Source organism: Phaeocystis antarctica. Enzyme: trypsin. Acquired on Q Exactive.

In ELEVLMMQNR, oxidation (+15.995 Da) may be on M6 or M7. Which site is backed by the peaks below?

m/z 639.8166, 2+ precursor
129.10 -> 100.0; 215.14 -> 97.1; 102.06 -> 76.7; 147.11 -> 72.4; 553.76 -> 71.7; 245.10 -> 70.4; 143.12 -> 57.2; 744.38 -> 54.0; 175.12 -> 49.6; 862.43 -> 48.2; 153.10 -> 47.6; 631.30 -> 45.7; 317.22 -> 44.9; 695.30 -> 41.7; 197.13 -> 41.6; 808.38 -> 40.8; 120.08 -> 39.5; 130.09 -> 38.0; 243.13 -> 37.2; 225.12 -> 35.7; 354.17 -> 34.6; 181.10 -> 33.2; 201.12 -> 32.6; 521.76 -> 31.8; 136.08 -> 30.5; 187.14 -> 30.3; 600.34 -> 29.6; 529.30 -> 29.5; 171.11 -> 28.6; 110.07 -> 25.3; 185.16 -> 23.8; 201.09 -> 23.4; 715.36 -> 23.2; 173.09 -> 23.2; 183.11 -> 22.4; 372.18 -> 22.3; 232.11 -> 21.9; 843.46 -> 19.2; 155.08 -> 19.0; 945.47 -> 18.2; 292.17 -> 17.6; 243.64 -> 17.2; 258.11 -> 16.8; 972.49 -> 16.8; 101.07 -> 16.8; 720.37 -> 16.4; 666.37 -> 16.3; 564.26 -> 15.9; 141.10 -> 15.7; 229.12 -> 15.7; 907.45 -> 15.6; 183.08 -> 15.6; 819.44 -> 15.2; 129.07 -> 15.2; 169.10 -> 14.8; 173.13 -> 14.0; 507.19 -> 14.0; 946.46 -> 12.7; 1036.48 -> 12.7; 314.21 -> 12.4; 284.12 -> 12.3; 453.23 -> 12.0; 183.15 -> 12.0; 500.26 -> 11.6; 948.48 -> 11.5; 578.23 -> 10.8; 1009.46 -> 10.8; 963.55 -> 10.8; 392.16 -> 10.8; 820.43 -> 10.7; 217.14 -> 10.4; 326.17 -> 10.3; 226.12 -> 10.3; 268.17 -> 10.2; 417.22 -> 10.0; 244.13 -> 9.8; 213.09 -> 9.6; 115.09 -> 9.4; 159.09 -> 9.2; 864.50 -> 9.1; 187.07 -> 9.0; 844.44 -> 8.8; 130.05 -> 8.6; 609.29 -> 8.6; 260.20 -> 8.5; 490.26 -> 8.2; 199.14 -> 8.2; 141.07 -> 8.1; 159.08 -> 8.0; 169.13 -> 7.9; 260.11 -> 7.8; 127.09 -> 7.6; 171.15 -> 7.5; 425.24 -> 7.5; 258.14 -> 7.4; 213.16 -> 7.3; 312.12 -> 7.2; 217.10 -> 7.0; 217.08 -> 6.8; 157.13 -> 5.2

M7 is the site: ELEVLMM(ox)QNR. M7 fits y4 at 564.26 and b6 at 715.36; the alternative, M6, fails to.

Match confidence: near certain
Assigned peaks: [(175.12, "y1"), (417.22, "y3"), (564.26, "y4"), (695.30, "y5"), (808.38, "y6"), (907.45, "y7"), (243.13, "b2"), (372.18, "b3"), (715.36, "b6"), (500.26, "y4-64"), (744.38, "y6-64"), (843.46, "y7-64"), (972.49, "y8-64"), (225.12, "b2-18"), (354.17, "b3-18"), (453.23, "b4-18"), (102.06, "a1"), (215.14, "a2"), (631.30, "prec-17^2"), (101.07, "imm(Q)")]